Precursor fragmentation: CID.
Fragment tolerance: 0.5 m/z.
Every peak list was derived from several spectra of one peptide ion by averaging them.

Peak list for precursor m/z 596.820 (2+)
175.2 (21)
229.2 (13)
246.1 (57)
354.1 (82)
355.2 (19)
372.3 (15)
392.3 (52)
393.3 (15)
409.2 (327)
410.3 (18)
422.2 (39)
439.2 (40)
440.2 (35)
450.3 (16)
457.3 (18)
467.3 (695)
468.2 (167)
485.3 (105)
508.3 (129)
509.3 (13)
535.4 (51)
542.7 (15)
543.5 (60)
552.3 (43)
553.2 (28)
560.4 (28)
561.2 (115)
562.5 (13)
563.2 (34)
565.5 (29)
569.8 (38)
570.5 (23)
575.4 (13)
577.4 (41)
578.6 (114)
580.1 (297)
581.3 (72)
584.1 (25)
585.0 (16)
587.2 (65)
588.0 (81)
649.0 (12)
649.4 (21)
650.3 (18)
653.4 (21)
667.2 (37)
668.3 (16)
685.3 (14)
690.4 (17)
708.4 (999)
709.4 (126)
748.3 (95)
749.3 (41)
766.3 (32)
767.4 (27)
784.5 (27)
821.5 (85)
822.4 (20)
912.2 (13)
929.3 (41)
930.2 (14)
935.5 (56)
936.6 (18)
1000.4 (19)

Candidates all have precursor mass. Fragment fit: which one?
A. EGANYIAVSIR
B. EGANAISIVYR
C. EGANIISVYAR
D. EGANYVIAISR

C: EGANIISVYAR.

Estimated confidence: 99%
Ion assignments:
175.2  y1
246.1  y2
354.1  b4-H2O
409.2  y3
410.3  y3 M+1
467.3  b5-H2O
485.3  b5
508.3  y4
509.3  y4 M+1
577.4  y5-H2O
588.0  prec-H2O²⁺
685.3  b7
708.4  y6
709.4  y6 M+1
784.5  b8
821.5  y7
822.4  y7 M+1
935.5  y8
936.6  y8 M+1